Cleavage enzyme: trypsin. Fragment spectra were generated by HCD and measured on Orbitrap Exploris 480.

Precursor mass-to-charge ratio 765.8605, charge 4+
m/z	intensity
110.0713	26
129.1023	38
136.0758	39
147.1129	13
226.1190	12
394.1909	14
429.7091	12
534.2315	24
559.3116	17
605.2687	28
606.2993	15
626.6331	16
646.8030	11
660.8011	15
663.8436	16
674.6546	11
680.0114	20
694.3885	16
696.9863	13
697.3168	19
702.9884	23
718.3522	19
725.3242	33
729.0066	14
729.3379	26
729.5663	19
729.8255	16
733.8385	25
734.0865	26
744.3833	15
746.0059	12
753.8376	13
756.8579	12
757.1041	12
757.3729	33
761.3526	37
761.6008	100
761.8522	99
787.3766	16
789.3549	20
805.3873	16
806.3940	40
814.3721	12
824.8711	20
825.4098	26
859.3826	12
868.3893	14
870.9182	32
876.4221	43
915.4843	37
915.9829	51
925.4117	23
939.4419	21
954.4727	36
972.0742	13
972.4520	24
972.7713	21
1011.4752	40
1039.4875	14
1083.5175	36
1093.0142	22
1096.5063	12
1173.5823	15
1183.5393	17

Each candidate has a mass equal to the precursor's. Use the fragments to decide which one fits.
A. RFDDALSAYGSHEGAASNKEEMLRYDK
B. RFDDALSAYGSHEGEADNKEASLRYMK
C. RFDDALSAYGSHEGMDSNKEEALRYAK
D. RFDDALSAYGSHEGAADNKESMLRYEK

Candidate A: RFDDALSAYGSHEGAASNKEEMLRYDK. Series b and y, matched ions: 29 for A, 20 for B, 20 for C and 22 for D.

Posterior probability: 0.99
Assignments:
mz,ion
110.07,imm(H)
129.10,y1-H2O
136.08,imm(Y)
147.11,y1
394.19,b7-H2O^2
429.71,b8-H2O^2
534.23,b4
605.27,b5
626.63,y16^3
660.80,b12^2
674.65,y18^3
694.39,y5
702.99,b20^3
718.35,b6
725.32,b13^2
729.01,y19^3
729.34,y19^3 13C
746.01,b21^3
753.84,b14^2
761.35,parent-H2O^4
761.60,parent-NH3^4
761.85,parent-NH3^4 13C
787.38,b7-H2O
789.35,b15^2
805.39,b7
806.39,y14^2
824.87,b16^2
868.39,b17^2
870.92,y15^2
876.42,b8
925.41,b18^2
939.44,y16^2
954.47,y7
1011.48,y18^2
1039.49,b9
1083.52,y8
1093.01,y19^2
1096.51,b10
1183.54,b11